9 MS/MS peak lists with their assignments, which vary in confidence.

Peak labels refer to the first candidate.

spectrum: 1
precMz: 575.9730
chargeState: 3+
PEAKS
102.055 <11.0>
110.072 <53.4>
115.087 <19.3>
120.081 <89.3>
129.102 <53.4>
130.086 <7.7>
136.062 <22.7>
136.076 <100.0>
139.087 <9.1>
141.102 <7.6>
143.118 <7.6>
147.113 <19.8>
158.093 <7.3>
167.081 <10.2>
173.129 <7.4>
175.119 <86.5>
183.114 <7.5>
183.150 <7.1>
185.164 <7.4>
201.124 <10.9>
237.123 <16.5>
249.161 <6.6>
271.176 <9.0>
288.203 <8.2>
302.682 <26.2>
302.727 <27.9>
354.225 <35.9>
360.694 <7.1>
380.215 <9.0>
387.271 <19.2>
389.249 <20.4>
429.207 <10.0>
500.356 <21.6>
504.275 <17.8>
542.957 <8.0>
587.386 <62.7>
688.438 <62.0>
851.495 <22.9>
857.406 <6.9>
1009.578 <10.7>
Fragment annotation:
136.076: Imm-Y
158.093: y1-17
173.129: int(SI-28)
175.119: y1
183.114: int(SI-18)
201.124: int(SI)
271.176: y2-17
288.203: y2
354.225: b3-98
387.271: y3
429.207: b8-18^2
500.356: y4
587.386: y5
688.438: y6
851.495: y7
857.406: b8-18
1009.578: y9
Assignment: KRS[Phospho]PPAGTYTSIVLR (secure)
Modifications: phosphorylation on S3; Error: -0.2 ppm; Protein match: Ribonucleoside-diphosphate reductase large chain (rnr-1, Q9UW15); Protein's organism: Neurospora crassa; Stretches of unproven order: K1-A6, G7-T8

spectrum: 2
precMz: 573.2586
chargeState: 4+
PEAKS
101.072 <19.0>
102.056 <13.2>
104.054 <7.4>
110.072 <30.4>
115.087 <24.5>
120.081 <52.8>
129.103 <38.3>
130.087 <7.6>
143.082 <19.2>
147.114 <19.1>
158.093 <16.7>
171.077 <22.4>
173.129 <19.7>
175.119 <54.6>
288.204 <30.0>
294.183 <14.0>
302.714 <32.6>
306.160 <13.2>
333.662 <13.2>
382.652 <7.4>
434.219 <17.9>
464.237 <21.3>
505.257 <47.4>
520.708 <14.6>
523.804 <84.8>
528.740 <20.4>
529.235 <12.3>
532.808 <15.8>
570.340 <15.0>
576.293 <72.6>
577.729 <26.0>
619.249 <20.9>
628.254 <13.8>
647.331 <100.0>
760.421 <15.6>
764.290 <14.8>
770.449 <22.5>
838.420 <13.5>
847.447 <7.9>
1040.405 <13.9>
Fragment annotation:
101.072: Imm-Q
102.056: Imm-E
104.054: Imm-M
110.072: Imm-H
115.087: int(AA-28)
120.081: Imm-F
143.082: int(AA)
158.093: y1-17
175.119: y1
306.160: y2
333.662: b6-98^2
382.652: b6^2
434.219: y3
464.237: b4-98
505.257: y4
520.708: b8^2
528.740: b9-98^2
576.293: y5
577.729: b9^2
619.249: b10-18^2
628.254: b10^2
647.331: y6
760.421: y7
764.290: b6
847.447: y8
1040.405: b8
Assignment: TRS[Phospho]HMAFENTSTSIAAAQMR (favoured) or T[Phospho]RSHMAFENTSTSIAAAQMR (outside chance)
Same sequence; the site is what is uncertain.
Protein match: UTP--glucose-1-phosphate uridylyltransferase (NCU02797, Q7SEL5); Protein's organism: Neurospora crassa

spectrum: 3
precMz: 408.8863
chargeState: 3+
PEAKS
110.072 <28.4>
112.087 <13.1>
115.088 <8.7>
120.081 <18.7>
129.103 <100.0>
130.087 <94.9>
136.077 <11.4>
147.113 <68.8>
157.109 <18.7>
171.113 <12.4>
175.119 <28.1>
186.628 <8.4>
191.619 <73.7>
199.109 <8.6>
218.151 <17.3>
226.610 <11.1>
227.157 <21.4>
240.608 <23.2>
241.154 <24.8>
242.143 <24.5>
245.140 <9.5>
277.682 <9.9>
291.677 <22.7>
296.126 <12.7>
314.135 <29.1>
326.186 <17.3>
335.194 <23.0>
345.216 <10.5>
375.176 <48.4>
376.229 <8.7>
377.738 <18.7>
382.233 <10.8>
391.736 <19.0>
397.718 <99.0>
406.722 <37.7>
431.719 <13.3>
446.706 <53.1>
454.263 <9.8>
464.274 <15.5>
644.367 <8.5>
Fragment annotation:
112.087: Imm-R-17
129.103: y1-18
130.087: y1-17
147.113: y1
157.109: b2^2
242.143: b4-98^2
291.677: b5-98^2
335.194: b6-98^2
345.216: y3
375.176: b6-18^2
376.229: p-98^3
391.736: b7-98^2
431.719: b7-18^2
Assignment: RRTS[Phospho]VSLPTK (favoured) or RRT[Phospho]SVSLPTK (outside chance)
Same sequence; the site is what is uncertain.
Protein match: guanosine-diphosphatase (NCU03713, Q1K7Y7); Protein's organism: Neurospora crassa

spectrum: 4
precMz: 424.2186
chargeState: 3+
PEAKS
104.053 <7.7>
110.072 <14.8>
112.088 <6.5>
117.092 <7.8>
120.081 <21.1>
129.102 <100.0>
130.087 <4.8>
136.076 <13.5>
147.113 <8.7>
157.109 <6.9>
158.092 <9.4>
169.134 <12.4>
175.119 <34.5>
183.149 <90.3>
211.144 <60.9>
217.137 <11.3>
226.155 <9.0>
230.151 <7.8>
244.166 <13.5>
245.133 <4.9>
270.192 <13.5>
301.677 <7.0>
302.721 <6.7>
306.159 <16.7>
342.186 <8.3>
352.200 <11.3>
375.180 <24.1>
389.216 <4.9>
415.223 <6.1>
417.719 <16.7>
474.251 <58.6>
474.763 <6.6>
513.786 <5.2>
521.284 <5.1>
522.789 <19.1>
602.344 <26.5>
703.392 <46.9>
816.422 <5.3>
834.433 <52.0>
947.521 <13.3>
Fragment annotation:
104.053: Imm-M
112.088: Imm-R-17
157.109: y1-18
158.092: y1-17
175.119: y1
183.149: int(PL-28)
211.144: int(PL)
217.137: int(LM-28)
226.155: b2
230.151: int(TK)
245.133: int(LM)
301.677: y5-98^2
306.159: y2
342.186: int(PLM)
352.200: y6-98^2
375.180: y3-98
417.719: y7-98^2
474.251: y4-98
522.789: y9-98^2
602.344: y5-98
703.392: y6-98
834.433: y7-98
947.521: y8-98
Assignment: KPLMTKVS[Phospho]MR (secure)
Modifications: phosphorylation on S8; Error: +0.1 ppm; Protein match: DENN domain-containing protein (NCU03364, V5IPS0); Protein's organism: Neurospora crassa; Stretches of unproven order: K1-P2, L3-S8

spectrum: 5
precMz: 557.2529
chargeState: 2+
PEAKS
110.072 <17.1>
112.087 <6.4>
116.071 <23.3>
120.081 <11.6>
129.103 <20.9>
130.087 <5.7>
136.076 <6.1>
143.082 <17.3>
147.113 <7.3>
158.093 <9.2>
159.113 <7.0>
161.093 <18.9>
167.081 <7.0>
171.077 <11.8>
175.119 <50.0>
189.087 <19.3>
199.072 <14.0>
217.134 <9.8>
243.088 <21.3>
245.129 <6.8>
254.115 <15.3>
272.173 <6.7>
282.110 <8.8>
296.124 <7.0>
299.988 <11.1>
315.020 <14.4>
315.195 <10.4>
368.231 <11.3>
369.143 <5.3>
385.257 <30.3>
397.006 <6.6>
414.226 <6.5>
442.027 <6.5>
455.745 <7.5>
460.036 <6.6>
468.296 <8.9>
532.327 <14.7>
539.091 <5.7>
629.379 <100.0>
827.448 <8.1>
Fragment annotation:
112.087: Imm-R-17
120.081: Imm-F
158.093: y1-17
161.093: a2
171.077: b2-18
175.119: y1
189.087: b2
217.134: int(PF-28)
245.129: int(PF)
315.195: y5^2
368.231: y3-17
385.257: y3
414.226: y7-98^2
532.327: y4
629.379: y5
827.448: y7-98
Assignment: STT[Phospho]DPFPLR (secure)
Modifications: phosphorylation on T3; Error: +0.8 ppm; Protein match: Uncharacterized protein (NCU00992, V5IR91); Protein's organism: Neurospora crassa; Stretches of unproven order: S1-T2, T3-D4, P7-L8

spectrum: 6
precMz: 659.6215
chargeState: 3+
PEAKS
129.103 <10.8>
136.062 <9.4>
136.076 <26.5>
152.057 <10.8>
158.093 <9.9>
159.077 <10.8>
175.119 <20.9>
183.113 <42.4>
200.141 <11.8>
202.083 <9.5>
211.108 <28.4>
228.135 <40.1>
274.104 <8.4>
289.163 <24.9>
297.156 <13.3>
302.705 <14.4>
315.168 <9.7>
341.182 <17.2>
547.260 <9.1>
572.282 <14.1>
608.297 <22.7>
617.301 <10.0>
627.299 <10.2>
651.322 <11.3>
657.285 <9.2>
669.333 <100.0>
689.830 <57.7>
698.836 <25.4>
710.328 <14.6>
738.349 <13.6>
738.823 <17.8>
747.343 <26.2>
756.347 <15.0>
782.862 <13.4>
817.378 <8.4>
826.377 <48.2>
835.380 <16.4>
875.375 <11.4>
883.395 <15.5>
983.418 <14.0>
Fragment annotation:
136.076: Imm-Y
158.093: y1-17
159.077: int(SA)
175.119: y1
200.141: a2
202.083: int(NS)
211.108: b2-17
228.135: b2
274.104: int(SAD)
289.163: y3
297.156: b3-18
315.168: b3
572.282: y6
608.297: y12-98^2
651.322: y7-18
657.285: y12^2
669.333: y7
689.830: y13-98^2
738.349: y8-98
738.823: y13^2
747.343: y14-98^2
782.862: y15-98^2
826.377: y16-98^2
875.375: y16^2
883.395: y17-98^2
Assignment: LNSADYGYTRS[Phospho]PPGEGGR (probable)
Modifications: phosphorylation on S11; Error: +0.1 ppm; Protein match: Pal1-domain-containing protein (NCU00687, Q7SHW7); Protein's organism: Neurospora crassa; Stretches of unproven order: L1-N2, A4-D5, G7-S11, P13-E15

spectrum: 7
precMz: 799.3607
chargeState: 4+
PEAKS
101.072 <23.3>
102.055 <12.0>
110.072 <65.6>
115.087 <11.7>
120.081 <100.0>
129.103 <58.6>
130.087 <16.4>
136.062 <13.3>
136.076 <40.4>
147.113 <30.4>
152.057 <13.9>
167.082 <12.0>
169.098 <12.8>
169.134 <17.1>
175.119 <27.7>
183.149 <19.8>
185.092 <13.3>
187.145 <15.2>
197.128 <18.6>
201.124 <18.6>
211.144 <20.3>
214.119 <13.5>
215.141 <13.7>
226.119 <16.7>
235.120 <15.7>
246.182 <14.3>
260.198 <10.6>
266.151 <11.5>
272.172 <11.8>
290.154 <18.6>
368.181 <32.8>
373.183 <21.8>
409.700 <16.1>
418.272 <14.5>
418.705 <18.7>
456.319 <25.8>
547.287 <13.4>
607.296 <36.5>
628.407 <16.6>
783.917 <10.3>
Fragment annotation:
101.072: Imm-Q
102.055: Imm-E
110.072: Imm-H
120.081: Imm-F
129.103: y1-18
130.087: y1-17
136.076: Imm-Y
147.113: y1
183.149: int(PI-28)
201.124: y4-17^2
211.144: int(PI)
235.120: int(PH)
260.198: y2
368.181: b6^2
373.183: b3
409.700: b7-18^2
418.272: y4
418.705: b7^2
607.296: b5
628.407: y6
Assignment: SREPHQTYGS[Phospho]LSTFHGTGAFGTS[Phospho]PISALK (outside chance) or SREPHQTYGSLSTFHGTGAFGT[Phospho]S[Phospho]PISALK (outside chance) or SREPHQTYGSLS[Phospho]TFHGTGAFGTS[Phospho]PISALK (outside chance) or SREPHQTYGSLST[Phospho]FHGTGAFGTS[Phospho]PISALK (outside chance)
Same sequence; the site is what is uncertain.

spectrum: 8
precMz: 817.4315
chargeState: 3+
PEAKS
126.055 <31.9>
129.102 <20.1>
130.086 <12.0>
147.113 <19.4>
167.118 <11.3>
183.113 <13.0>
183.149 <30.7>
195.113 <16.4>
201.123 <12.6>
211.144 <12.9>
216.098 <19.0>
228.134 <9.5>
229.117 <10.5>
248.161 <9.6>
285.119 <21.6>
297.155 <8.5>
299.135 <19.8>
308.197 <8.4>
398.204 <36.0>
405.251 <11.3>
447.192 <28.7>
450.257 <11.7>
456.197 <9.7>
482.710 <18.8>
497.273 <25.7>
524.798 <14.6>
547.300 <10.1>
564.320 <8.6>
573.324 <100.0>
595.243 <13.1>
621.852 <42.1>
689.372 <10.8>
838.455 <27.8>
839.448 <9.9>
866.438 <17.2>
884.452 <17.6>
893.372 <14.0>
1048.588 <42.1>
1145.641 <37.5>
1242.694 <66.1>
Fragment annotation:
129.102: y1-18
130.086: y1-17
147.113: y1
167.118: int(PP-28)
183.113: int(IS-18)
183.149: int(LP-28)
195.113: int(PP)
201.123: int(IS)
211.144: int(LP)
216.098: b2
248.161: y2
285.119: b3-98
308.197: int(LPP)
398.204: b4-98
405.251: int(LPPP)
450.257: y4
497.273: b5-98
524.798: y10^2
564.320: y11-18^2
573.324: y11^2
595.243: b5
621.852: y12^2
838.455: y8
884.452: b9-98
893.372: b8-18
1048.588: y10
1145.641: y11
1242.694: y12
Assignment: TNS[Phospho]IVSQTAILPPPISTTVTTTK (probable)
Modifications: phosphorylation on S3; Error: +0.4 ppm; Protein match: Chromatin modification-related protein (NCU03461, Q7RWJ4); Protein's organism: Neurospora crassa; Stretches of unproven order: T1-N2, S3-V5, S6-L11, P14-I15, S16-V19

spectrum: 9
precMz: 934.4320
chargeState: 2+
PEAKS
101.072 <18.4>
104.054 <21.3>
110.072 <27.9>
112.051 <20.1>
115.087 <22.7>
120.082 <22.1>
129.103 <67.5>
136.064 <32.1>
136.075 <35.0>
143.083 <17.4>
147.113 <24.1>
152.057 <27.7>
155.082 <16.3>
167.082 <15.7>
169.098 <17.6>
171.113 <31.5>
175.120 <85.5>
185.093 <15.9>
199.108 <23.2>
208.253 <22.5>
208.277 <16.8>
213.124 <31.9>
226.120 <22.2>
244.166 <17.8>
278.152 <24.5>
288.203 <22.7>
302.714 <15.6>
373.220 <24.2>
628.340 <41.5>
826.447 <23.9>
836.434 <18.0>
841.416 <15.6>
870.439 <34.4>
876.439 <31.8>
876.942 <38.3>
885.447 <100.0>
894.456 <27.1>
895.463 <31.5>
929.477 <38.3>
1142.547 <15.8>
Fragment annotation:
175.120: y1
288.203: y2
628.340: y5
841.416: y8-98
885.447: p-98^2
929.477: b9
1142.547: b12-98
Assignment: RSAVITEGDGSS[Phospho]PNELR (favoured) or RSAVITEGDGS[Phospho]SPNELR (outside chance)
Same sequence; the site is what is uncertain.
Protein match: Transmembrane protein (NCU03263, Q7SEG5); Protein's organism: Neurospora crassa

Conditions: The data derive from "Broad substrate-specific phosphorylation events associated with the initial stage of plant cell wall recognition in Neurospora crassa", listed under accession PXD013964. The sample was obtained from Neurospora crassa. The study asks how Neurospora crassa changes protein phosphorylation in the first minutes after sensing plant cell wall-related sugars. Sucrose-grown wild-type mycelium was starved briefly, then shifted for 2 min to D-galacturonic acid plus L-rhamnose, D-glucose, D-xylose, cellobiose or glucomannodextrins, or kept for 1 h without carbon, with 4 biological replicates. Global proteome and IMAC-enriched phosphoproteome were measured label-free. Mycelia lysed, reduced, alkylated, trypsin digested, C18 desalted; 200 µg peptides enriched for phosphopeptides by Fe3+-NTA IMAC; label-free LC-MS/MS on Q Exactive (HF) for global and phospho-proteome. Proteolysis was carried out with trypsin.